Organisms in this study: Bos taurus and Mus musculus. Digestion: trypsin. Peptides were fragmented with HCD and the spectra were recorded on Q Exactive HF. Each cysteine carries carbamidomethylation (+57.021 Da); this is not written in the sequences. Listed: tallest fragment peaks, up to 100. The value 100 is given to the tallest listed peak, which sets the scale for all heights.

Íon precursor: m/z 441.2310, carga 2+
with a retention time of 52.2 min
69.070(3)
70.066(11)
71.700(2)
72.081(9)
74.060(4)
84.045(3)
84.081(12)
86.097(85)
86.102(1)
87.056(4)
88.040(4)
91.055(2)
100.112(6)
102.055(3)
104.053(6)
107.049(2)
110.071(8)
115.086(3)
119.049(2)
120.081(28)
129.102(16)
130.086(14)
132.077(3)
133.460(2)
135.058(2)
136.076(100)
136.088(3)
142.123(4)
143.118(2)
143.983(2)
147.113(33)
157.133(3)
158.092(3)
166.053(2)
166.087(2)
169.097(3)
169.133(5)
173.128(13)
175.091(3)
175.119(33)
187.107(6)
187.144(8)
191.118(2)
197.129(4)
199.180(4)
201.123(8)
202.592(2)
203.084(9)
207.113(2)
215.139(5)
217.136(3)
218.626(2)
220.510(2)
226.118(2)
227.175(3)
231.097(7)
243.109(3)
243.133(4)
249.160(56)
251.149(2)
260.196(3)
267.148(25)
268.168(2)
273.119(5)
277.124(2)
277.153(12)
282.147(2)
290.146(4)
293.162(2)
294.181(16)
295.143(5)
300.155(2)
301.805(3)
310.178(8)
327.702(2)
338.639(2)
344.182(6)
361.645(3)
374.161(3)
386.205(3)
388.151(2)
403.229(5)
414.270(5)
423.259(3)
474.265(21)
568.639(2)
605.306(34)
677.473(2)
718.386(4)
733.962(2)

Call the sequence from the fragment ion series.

Precursor at m/z 441.2310 and 2+, hence neutral mass 880.447 Da.

From the C-terminus, the y series, with water plus one proton (19.018) as its origin:
y1 175.119: +156.101 = R
y2 290.146: +115.027 = D
y3 403.229: +113.083 = L/I
y4 474.265: +71.036 = A
y5 605.306: +131.041 = M
y6 718.386: +113.080 = L/I
From the final y ion to the full peptide (MH+): 163.07 = Y

Peptide match YLMAIDR; calc. mass 880.448 Da. These steps cannot tell L from I.

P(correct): 99%
Identified fragments: 86.097 (imm(L/I)), 88.040 (imm(D)), 104.053 (imm(M)), 136.076 (imm(Y)), 158.092 (y1-NH3), 175.091 (MA-CO internal), 175.119 (y1), 203.084 (MA internal), 249.160 (a2), 273.119 (y2-NH3), 277.153 (b2), 290.146 (y2), 300.155 (AID internal), 386.205 (y3-NH3), 403.229 (y3), 474.265 (y4), 605.306 (y5), 718.386 (y6)